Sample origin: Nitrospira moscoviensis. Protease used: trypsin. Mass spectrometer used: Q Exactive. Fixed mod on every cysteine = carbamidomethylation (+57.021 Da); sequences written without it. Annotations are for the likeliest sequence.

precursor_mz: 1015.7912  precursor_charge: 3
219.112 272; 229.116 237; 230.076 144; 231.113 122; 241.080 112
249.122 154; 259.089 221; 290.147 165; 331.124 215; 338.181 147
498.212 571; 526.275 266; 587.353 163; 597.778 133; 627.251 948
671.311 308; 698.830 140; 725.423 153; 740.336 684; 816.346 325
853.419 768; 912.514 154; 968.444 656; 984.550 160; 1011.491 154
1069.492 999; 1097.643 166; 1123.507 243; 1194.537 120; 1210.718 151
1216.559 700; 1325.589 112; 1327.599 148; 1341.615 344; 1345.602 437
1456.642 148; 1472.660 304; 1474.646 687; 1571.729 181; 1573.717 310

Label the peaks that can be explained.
{"1069.492": "y8", "627.251": "y4", "853.419": "y6", "1216.559": "y9", "1474.646": "y11", "740.336": "y5", "968.444": "y7", "498.212": "y3", "1345.602": "y10", "1341.615": "b13", "1573.717": "y12", "671.311": "b13(2+)", "1472.660": "b14", "219.112": "b2", "526.275": "b5", "229.116": "int. VE", "259.089": "int. EE", "331.124": "int. TND", "1571.729": "b15", "290.147": "b3", "1011.491": "b10", "249.122": "int. FT", "1456.642": "y11-H2O", "1327.599": "y10-H2O", "338.181": "y2", "230.076": "int. ND", "231.113": "int. MV", "241.080": "int. EE-H2O"}

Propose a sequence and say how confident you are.
  FAAVHPGPSFTNDMVEEFTDLIECYR | very high

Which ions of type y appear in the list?
y2, y3, y4, y5, y6, y7, y8, y9, y10, y11 and y12.

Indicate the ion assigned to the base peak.
You are looking at y8 at m/z 1069.492, which corresponds to the last 8 residues (TDLIECYR), charge 1+.